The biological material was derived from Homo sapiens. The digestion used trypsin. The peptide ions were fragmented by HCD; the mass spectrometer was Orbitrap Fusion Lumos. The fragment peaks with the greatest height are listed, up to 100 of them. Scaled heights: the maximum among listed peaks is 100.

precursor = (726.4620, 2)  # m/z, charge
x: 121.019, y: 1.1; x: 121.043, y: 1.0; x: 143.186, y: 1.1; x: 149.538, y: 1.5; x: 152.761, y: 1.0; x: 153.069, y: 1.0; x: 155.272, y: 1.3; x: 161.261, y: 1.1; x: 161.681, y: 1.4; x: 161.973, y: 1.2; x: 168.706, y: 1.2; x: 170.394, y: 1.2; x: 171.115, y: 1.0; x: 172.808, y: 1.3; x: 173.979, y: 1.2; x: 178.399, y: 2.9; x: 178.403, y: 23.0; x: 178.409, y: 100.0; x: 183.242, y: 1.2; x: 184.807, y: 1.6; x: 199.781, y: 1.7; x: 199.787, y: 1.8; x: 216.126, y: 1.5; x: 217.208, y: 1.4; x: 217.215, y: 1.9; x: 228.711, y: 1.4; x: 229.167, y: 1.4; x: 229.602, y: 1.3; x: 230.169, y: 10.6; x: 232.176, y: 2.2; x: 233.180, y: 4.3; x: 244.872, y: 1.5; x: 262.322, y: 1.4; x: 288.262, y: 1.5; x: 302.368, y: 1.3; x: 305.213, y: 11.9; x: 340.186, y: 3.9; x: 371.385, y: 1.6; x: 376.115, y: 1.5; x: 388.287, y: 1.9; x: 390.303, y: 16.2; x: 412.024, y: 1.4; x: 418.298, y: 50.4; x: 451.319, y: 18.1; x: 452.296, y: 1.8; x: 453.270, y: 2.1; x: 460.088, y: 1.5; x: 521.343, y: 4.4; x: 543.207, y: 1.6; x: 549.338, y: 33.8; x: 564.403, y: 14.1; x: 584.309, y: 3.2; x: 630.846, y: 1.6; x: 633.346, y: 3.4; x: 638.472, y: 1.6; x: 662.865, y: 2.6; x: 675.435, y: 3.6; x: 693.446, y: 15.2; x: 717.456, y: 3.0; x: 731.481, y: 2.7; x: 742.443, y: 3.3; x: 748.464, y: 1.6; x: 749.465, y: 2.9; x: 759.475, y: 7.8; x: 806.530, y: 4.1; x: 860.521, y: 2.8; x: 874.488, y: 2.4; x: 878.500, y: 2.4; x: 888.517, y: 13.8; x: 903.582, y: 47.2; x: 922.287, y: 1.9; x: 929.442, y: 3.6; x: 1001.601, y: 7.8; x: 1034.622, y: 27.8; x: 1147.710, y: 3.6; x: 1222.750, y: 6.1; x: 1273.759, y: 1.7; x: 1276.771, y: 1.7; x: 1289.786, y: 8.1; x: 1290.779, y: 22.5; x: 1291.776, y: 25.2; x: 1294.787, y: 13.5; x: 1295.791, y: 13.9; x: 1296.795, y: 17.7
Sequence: [TMTpro]-IMPLELK[TMTpro]
Estimated confidence: confident, 99%
Modified residues: a TMTpro tag on the N-terminus and a TMTpro tag on K7
Chemical formula: C55[13C]14H120N10[15N]4O16S
Explained intensity: 47%
Bonds covered: 6 of 6
Residues whose order the peaks leave open: none
Interpreted peaks:
* 305.213 = intact tag
* 340.186 = PLE internal
* 390.303 = a1
* 418.298 = b1
* 451.319 = y1
* 452.296 = y5^2
* 453.270 = PLEL internal
* 521.343 = a2
* 549.338 = b2
* 564.403 = y2
* 675.435 = y3-H2O
* 693.446 = y3
* 717.456 = p-H2O^2
* 731.481 = a4
* 759.475 = b4
* 806.530 = y4
* 860.521 = a5
* 888.517 = b5
* 903.582 = y5
* 1001.601 = b6
* 1034.622 = y6